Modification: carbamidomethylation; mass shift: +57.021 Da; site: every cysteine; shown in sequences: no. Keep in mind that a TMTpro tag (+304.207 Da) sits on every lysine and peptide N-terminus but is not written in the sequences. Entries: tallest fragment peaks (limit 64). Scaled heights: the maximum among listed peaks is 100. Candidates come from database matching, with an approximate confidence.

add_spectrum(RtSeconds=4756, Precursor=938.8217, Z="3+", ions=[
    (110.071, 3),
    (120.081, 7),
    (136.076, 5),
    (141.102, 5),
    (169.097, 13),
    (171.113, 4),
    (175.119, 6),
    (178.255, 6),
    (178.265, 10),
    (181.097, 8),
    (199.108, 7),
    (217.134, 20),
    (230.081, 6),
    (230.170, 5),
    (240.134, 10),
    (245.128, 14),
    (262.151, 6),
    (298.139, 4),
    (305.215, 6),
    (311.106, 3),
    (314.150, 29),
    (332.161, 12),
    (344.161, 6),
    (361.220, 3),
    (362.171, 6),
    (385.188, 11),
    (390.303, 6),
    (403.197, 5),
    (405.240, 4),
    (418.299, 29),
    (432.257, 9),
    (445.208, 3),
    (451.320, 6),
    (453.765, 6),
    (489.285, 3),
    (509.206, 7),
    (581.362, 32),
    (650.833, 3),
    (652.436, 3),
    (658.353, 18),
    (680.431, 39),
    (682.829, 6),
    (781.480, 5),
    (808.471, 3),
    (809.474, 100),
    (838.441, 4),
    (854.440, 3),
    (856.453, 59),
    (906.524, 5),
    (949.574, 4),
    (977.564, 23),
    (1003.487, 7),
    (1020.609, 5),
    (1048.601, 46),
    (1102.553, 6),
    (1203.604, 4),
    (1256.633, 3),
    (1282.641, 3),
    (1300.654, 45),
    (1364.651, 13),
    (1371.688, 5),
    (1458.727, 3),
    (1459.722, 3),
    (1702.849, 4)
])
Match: LYVEPAAPFSAPTYM[+15.9949]PTPEAVSR (0.99)
PTMs: oxidation on M15; Share of listed intensity explained: 90%; Protein match: Titin (Ttn, A2ASS6)
Fragment annotation:
175.119	y1
262.151	y2
361.220	y3
432.257	y4
658.353	y6
856.453	y8
1003.487	y9
1364.651	y12
682.829	y12^2+
418.299	b1
581.362	b2
680.431	b3
809.474	b4
906.524	b5
977.564	b6
1048.601	b7
838.441	y8-18
1102.553	y10-64
1203.604	y11-64
1300.654	y12-64
650.833	y12-64^2+
1371.688	y13-64
1458.727	y14-64
1702.849	y16-64
390.303	a1
652.436	a3
781.480	a4
949.574	a6
1020.609	a7
141.102	int PA-28
169.097	int PA
171.113	int AV
181.097	int PT-18
199.108	int PT
217.134	int PF-28
240.134	int PAA
245.128	int PF
298.139	int EPA
311.106	int YM[+15.9949]
314.150	int PFS-18
332.161	int PFS
344.161	int PTY-18
362.171	int PTY
403.197	int APFS
509.206	int PTYM[+15.9949]
120.081	imm(F)
136.076	imm(Y)
305.215	tag ion
1459.722	y14-64 M+1

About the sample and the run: The analysed material came from Mus musculus. Conditions of this sample: material: heart. Enzymatic digestion was performed using trypsin. Mass spectrometer: Orbitrap Fusion Lumos. Fragmentation method: HCD.